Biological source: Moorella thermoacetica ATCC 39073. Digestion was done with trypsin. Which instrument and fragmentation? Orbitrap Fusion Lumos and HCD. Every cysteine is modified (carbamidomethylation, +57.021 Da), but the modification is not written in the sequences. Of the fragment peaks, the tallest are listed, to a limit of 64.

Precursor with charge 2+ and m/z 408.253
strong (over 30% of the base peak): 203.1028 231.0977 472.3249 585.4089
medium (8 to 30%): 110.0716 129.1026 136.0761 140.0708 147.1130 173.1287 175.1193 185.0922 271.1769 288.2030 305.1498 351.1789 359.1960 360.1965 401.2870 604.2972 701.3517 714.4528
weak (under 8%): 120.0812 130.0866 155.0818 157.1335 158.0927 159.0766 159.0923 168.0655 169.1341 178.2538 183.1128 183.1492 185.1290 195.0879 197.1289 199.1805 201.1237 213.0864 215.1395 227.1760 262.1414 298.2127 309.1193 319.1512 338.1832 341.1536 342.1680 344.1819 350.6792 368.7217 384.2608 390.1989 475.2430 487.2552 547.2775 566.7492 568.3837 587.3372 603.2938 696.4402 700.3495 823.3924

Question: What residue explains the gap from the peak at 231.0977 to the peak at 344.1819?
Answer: The spacing of 113.0842 matches leucine or isoleucine (L/I), whose residue mass is 113.0841.

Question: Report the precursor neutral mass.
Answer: It comes to 814.491 Da, via (m/z − 1.00728) × 2.

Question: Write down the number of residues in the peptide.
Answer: The peptide is 7 residues long.

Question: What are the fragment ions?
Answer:
175.12 y1 +R
288.20 y2 +L
401.29 y3 +I
472.32 y4 +A
585.41 y5 +L
714.45 y6 +E
231.10 b2 +TE
344.18 b3 +L
158.09 y1-NH3
271.18 y2-NH3
384.26 y3-NH3
568.38 y5-NH3
696.44 y6-H2O
213.09 b2-H2O
203.10 a2
157.13 internal LA-CO
185.13 internal LA
199.18 internal IL-CO
227.18 internal IL
298.21 internal LAI

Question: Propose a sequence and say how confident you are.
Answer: TELAILR
Confidence: 0.99

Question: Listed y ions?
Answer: y1, y2, y3, y4, y5 and y6.

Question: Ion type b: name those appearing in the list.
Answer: b2 and b3.